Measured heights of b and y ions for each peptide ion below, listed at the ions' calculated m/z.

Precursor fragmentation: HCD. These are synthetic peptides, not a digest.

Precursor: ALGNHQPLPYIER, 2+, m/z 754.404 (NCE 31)
175.119;8 [y1]
185.128;3 [b2]
242.150;1 [b3]
304.162;2 [y2]
356.193;1 [b4]
417.246;2 [y3]
493.252;16 [b5]
576.812;6 [y9(2+)]
580.309;1 [y4]
621.310;28 [b6]
633.833;1 [y10(2+)]
662.344;4 [y11(2+)]
677.362;15 [y5]
718.363;2 [b7]
718.886;3 [y12(2+)]
790.446;3 [y6]
831.447;5 [b8]
887.499;100 [y7]
1015.557;20 [y8]
1091.563;1 [b10]
1152.616;4 [y9]
1323.680;2 [y11]

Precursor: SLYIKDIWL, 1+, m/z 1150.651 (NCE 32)
201.123;17 [b2]
318.181;3 [y2]
364.187;87 [b3]
477.271;20 [b4]
605.366;7 [b5]
674.387;22 [y5]
720.393;100 [b6]
787.471;7 [y6]
833.477;46 [b7]
1019.556;6 [b8]

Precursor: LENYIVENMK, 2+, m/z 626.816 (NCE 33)
147.113;17 [y1]
243.134;91 [b2]
278.153;15 [y2]
357.177;40 [b3]
367.199;3 [y6(2+)]
392.196;41 [y3]
520.240;13 [b4]
521.239;47 [y4]
570.274;2 [y9(2+)]
620.307;100 [y5]
633.324;2 [b5]
732.393;2 [b6]
733.391;79 [y6]
896.455;29 [y7]
975.478;2 [b8]
1010.498;78 [y8]
1139.540;19 [y9]

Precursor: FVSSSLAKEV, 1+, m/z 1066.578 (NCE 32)
247.144;85 [b2]
334.176;55 [b3]
375.224;100 [y3]
421.208;11 [b4]
446.261;50 [y4]
508.240;30 [b5]
559.345;18 [y5]
621.324;28 [b6]
646.377;17 [y6]
692.361;21 [b7]
733.409;7 [y7]
820.441;39 [y8]
820.456;39 [b8]
919.509;5 [y9]
949.499;90 [b9]